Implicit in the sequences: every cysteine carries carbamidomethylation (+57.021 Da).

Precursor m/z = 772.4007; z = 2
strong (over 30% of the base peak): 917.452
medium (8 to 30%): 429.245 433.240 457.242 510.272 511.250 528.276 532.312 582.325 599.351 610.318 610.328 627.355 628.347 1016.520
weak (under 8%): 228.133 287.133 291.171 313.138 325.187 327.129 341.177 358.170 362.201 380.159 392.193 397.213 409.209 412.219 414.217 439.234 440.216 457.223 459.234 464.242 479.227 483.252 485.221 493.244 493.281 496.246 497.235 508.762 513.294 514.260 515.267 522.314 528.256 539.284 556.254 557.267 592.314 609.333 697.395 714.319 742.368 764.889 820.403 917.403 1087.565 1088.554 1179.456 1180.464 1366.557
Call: GLTNAAVPCGAVAASGK
ID confidence: 99%
Formula: C64H110N20O22S; Calculated monoisotopic mass: 1542.7824 Da; Precursor error: +2.9 ppm; Cleavages seen: 8 of 16; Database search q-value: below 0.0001; Residues whose order the peaks leave open: G1-A5, C9-A11, S15-K17
Ion assignments: y10 (917.452), y11 (1016.520), b6 (528.276), b6-NH3 (511.250), b5 (457.242), b7-NH3 (610.318), b7 (627.355), a5 (429.245), b6-H2O (510.272), a7 (599.351), y5 (433.240), y6 (532.312), b7-H2O (609.333), int. PCGAV (485.221), y9 (820.403), int. TNAA (358.170), y10(2+) (459.234), b5-H2O (439.234), y12 (1087.565), b5-NH3 (440.216), int. TNA (287.133), y4 (362.201), y3 (291.171), y11(2+) (508.762), int. PCGAVA (556.254), int. GAV (228.133)

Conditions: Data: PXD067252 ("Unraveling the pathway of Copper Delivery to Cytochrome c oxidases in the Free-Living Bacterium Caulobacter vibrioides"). The biological source of the sample is Caulobacter vibrioides NA1000. The sample: strain: NA1000; material: whole cells. Protein digestion was performed with trypsin. The spectra were recorded on timsTOF Pro.